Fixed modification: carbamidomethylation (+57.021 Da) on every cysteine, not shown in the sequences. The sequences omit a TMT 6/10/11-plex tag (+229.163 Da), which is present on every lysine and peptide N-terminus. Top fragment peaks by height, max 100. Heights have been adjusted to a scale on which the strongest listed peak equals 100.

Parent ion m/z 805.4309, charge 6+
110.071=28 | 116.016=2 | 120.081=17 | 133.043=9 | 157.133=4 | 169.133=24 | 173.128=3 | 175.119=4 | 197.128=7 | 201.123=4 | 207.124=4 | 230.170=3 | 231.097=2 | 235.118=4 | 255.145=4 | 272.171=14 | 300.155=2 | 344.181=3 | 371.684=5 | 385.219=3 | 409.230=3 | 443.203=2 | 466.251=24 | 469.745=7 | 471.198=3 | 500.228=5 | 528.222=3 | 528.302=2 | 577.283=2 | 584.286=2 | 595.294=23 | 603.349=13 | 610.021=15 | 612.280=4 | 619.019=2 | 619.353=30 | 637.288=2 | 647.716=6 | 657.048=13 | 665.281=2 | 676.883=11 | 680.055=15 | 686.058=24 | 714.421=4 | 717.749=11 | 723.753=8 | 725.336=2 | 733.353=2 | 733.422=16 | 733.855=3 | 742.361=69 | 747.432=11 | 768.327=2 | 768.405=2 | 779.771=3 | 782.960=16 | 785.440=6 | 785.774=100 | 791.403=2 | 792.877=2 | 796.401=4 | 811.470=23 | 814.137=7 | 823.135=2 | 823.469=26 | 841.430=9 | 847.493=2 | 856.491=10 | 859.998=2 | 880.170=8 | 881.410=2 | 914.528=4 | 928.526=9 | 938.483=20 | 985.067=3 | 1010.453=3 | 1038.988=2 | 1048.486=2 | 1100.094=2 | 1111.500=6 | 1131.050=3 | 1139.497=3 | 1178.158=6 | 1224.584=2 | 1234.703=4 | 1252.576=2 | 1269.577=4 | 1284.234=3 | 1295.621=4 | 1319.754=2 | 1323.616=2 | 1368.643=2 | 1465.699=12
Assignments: y1 (175.12) | y2 (272.17) | y3 (409.23) | y4 (466.25) | y5 (595.29) | y6 (742.36) | y6++ (371.68) | y7 (841.43) | y8 (938.48) | y8++ (469.75) | y12 (1269.58) | y13 (1368.64) | y14 (1465.70) | y14++ (733.35) | y19++ (1038.99) | y21++ (1131.05) | b6++ (603.35) | b7++ (676.88) | b9++ (782.96) | b10++ (811.47) | b11++ (860.00) | b12++ (928.53) | b12+++ (619.35) | b13++ (985.07) | b13+++ (657.05) | b14+++ (686.06) | b15+++ (723.75) | b16+++ (747.43) | b17++ (1178.16) | b17+++ (785.77) | b18++ (1234.70) | b18+++ (823.47) | b19++ (1284.23) | b19+++ (856.49) | b20++ (1319.75) | b20+++ (880.17) | y2-NH3 (255.15) | y5-H2O (577.28) | y6-NH3 (725.34) | y15-H2O++ (792.88) | PV-CO internal (169.13) | IS-CO internal (173.13) | PV internal (197.13) | IS internal (201.12) | PH-CO internal (207.12) | TE internal (231.10) | PH internal (235.12) | LAD internal (300.16) | ITE internal (344.18) | FEGH internal (471.20) | PVGGGC internal (528.22) | Imm-H (110.07) | Imm-F (120.08) | Imm-C(cam) (133.04) | cleaved tag (230.17) | y14++ 13C (733.86)
What it could be:
- FLQDKDFLVGPHISLADLVAITELMHPVGGGCPVFEGHPR [almost certain]
Calculated monoisotopic mass: 4826.5446 Da | Precursor error: -0.6 ppm | Share of listed intensity explained: 80% | Cleavages seen: 26 of 39 | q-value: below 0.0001 | Species: Mus musculus

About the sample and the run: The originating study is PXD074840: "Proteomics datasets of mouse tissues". The biological source of the sample is Mus musculus. Tissue lysis in RIPA, acetone precipitation, trypsin digestion, TMT11plex labelling, ZIC-HILIC glycopeptide enrichment; Vanquish Neo nanoLC, Orbitrap Exploris 240, DDA stepped HCD. Recorded for this sample: strain: C57BL/6N; sex: male and female mixed in TMT set. Proteins were proteolysed with trypsin. Tandem mass spectra were obtained on Orbitrap Exploris 240 by means of HCD fragmentation.